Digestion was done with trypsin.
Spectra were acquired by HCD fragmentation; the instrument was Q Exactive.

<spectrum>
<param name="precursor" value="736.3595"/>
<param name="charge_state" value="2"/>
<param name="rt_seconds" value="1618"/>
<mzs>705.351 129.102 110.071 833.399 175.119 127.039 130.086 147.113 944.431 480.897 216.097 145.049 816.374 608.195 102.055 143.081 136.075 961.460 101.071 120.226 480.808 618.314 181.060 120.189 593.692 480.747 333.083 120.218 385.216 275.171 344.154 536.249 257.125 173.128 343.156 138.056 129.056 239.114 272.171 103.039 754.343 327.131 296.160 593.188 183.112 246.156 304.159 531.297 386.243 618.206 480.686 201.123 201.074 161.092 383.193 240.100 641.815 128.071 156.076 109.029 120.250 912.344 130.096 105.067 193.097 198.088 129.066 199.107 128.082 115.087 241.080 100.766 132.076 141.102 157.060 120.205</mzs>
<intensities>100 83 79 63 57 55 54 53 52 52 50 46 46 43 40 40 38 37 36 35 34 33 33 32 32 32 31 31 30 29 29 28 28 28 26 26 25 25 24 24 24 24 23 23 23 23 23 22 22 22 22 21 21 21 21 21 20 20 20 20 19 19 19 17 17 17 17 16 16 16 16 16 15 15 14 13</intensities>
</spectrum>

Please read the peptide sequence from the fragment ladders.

The precursor, m/z 736.3595 with charge state 2+, has neutral mass 1470.704 Da.

y ladder, read from the C-terminal end, beginning with water plus a proton (19.018):
y1 147.113: +128.095 = K
y2 275.171: +128.058 = Q
y4 531.297: +256.126 = possibly Q + Q
y5 618.314: +87.017 = S
y6 705.351: +87.037 = S
y7 833.399: +128.048 = Q
y8 961.460: +128.061 = Q
Subtracting the last y ion from MH+: 510.25 = unidentified residues

b fragments, read from the N-terminus, starting with one proton (1.007):
b? 296.160: +295.153 = unidentified residues
b? 383.193: +87.033 = S

b 383.193 plus y 961.460 differs from the neutral mass plus two protons by 128.07 = Q

Result: [295.153 Da]SQQQSS[256.126 Da]QK, incomplete where a mass is shown.

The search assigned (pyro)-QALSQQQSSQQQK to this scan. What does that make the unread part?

The gap of 295.153 is (pyro)-QAL, calculated 295.153.
The gap of 256.126 is QQ, calculated 256.117.
Its calculated mass is 1470.706 Da, and the precursor gives 1470.704.

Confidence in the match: confident, 99%
Identified fragments: imm Q at 101.071 | y1-H2O at 129.102 | y1-NH3 at 130.086 | y1 at 147.113 | y2 at 275.171 | b3 at 296.160 | int SQQ at 344.154 | b4 at 383.193 | y3-H2O at 385.216 | y4 at 531.297 | y5 at 618.314 | y6 at 705.351 | y7-NH3 at 816.374 | y7 at 833.399 | y8-NH3 at 944.431 | y8 at 961.460